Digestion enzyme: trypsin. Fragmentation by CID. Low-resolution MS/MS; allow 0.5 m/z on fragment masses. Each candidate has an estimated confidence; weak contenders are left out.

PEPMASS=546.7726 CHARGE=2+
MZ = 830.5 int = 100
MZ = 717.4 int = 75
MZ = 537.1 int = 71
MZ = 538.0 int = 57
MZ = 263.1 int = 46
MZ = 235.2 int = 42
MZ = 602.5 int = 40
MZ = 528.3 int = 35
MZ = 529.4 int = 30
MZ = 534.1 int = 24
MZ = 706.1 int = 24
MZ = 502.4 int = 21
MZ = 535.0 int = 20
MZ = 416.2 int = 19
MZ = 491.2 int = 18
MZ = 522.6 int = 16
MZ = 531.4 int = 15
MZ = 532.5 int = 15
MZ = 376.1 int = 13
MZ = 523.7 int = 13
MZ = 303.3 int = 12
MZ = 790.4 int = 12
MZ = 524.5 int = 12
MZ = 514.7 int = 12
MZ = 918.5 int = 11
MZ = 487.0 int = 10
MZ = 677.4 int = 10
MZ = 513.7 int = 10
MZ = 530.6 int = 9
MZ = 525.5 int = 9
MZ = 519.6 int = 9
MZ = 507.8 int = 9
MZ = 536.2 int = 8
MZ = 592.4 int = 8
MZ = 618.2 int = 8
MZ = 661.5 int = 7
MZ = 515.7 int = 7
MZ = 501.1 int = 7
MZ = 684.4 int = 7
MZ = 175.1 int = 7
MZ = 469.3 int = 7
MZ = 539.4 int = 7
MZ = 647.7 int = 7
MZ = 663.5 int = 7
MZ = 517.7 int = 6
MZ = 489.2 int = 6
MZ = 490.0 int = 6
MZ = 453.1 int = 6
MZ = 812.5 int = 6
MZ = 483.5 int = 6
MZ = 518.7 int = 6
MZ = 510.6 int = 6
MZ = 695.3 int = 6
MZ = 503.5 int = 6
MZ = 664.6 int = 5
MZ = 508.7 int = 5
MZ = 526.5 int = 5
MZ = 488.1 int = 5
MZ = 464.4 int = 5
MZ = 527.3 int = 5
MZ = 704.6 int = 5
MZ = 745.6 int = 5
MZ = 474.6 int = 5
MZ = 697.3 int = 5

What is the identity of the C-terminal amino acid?
That is arginine (R).

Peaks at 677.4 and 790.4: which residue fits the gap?
The spacing of 113.0 matches leucine or isoleucine (L/I), whose residue mass is 113.1.

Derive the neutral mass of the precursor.
Neutral mass: 1091.531 Da; formula: (m/z − 1.00728) × 2.

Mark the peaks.
175.1 y1 +R | 303.3 y2 +K | 416.2 y3 +L | 602.5 y5 +EG | 717.4 y6 +D | 830.5 y7 +I | 263.1 b2 +DM[Oxidation] | 376.1 b3 +I | 491.2 b4 +D | 677.4 b6 +EG | 790.4 b7 +L | 918.5 b8 +K | 812.5 y7-H2O | 235.2 a2

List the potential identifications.
DM[Oxidation]IDEGLKR
Probability correct: 98%

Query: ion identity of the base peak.
m/z 830.5 is identified as y7, representing the last 7 residues (IDEGLKR), charge 1+.